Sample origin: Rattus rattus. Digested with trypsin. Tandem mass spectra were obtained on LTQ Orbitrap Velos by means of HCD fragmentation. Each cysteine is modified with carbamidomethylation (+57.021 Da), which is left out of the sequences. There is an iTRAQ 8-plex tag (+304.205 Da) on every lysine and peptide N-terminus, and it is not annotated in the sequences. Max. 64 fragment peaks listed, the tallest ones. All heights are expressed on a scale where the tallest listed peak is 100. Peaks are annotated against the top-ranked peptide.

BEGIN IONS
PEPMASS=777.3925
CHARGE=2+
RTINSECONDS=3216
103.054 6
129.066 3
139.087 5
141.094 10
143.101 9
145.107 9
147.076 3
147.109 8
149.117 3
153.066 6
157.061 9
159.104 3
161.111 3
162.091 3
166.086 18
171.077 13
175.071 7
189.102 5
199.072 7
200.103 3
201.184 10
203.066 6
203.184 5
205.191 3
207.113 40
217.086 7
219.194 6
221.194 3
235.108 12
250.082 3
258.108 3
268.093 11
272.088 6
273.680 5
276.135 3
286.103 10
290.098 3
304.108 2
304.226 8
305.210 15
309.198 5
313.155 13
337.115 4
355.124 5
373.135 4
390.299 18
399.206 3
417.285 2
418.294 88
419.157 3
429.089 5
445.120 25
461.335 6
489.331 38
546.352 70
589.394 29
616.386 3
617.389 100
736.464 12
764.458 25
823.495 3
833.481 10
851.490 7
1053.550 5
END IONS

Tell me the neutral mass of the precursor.
The m/z less the proton mass (1.00728), all multiplied by 2, is 1552.770 Da.

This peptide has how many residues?
Its length is 12 residues.

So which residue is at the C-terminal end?
F (phenylalanine).

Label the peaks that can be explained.
166.086 is y1+, 313.155 is y2+, 418.294 is b1+, 489.331 is b2+, 546.352 is b3+, 617.389 is b4+, 764.458 is b5+, 851.490 is b6+, 1053.550 is b8+, 833.481 is b6-H2O+, 390.299 is a1+, 461.335 is a2+, 589.394 is a4+, 736.464 is a5+, 823.495 is a6+, 129.066 is internal-AG, 147.076 is internal-SS-CO, 157.061 is internal-SS-H2O, 175.071 is internal-SS, 200.103 is internal-AGA, 203.066 is internal-SD, 207.113 is internal-FS-CO, 235.108 is internal-FS, 272.088 is internal-SSD-H2O, 276.135 is internal-GAF, 286.103 is internal-SDT-H2O, 290.098 is internal-SSD, 304.108 is internal-SDT, 305.210 is cleaved tag

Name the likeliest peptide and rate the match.
- LAGAFSSDTSFF (near certain, 99%)

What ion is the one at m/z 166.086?
Peak m/z 166.086 -> y1+: the last residue (F), charge 1+.

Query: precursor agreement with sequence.
The error is -0.8 ppm relative to the theoretical m/z of 777.3931.

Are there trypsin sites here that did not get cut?
None present.